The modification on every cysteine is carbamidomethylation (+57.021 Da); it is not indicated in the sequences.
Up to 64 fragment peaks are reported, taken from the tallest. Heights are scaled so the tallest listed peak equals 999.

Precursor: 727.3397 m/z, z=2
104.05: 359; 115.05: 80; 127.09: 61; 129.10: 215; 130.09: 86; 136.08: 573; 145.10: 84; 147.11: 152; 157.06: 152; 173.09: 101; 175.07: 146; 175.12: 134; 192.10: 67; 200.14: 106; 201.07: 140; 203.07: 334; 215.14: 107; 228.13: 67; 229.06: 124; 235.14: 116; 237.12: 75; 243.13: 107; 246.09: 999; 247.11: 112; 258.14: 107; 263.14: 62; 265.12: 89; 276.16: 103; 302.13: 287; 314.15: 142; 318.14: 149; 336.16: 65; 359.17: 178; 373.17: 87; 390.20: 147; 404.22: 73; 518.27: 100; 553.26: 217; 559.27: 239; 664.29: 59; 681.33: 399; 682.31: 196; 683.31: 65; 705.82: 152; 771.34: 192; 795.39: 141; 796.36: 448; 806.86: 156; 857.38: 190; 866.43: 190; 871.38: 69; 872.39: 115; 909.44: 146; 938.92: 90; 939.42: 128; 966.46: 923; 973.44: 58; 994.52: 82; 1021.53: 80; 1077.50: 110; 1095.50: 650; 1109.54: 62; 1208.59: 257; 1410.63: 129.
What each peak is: {"Imm-M": 104.05, "Imm-Y": 136.08, "y1": 175.12, "internal NI-CO": 200.14, "internal IE-CO": 215.14, "internal NI": 228.13, "b2-NH3": 229.06, "internal IE": 243.13, "b2": 246.09, "b3": 359.17, "y3": 404.22, "y4": 518.27, "y5": 681.33, "y6": 796.36, "y7": 909.44, "y8": 966.46, "y9-H2O": 1077.50, "y9": 1095.50, "y10": 1208.59}
Sequence: MNIEGLDYNTQR (secure)
Calculated monoisotopic mass: 1452.6667 Da
Error: -1.3 ppm
Cleavages seen: 9 of 11
Neutral mass: 1452.665 Da

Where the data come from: Source species: Segatella baroniae B14. Sample conditions: strain: B14; material: cells; medium: M2-B. The peptides come from proteins digested with trypsin. The instrument was Q Exactive HF, and the fragmentation method was HCD.